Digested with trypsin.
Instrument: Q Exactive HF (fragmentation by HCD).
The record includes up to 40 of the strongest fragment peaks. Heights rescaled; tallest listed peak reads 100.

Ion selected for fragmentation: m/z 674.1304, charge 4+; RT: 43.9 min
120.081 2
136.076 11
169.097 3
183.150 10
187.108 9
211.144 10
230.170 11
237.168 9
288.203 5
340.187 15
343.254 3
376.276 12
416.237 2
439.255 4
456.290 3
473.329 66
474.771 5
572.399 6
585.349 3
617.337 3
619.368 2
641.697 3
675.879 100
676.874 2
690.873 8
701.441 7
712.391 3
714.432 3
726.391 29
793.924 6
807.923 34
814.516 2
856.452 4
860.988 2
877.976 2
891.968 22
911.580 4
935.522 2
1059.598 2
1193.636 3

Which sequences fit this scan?
- [TMT6plex]-SNC[Carbamidomethyl]K[TMT6plex]PSTFAYPAPLEVPK[TMT6plex] - 0.99

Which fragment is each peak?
[(473.329, "y2"), (807.923, "b10++"), (726.391, "b9++"), (891.968, "b12++"), (340.187, "PLE internal"), (376.276, "y1"), (136.076, "Y immonium"), (230.170, "cleaved tag"), (211.144, "PL internal"), (183.150, "PL-CO internal"), (237.168, "y2++"), (690.873, "b8++"), (701.441, "y4"), (572.399, "y3"), (474.771, "b4++"), (911.580, "y6"), (856.452, "b11++"), (439.255, "PLEV internal"), (617.337, "b7++"), (169.097, "PA internal"), (456.290, "y6++"), (120.081, "F immonium")]

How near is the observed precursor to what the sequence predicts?
Theory gives m/z 674.1290; the error is then +2.2 ppm.

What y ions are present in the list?
y1, y2, y3, y4 and y6.

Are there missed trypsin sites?
Missed cleavages: none.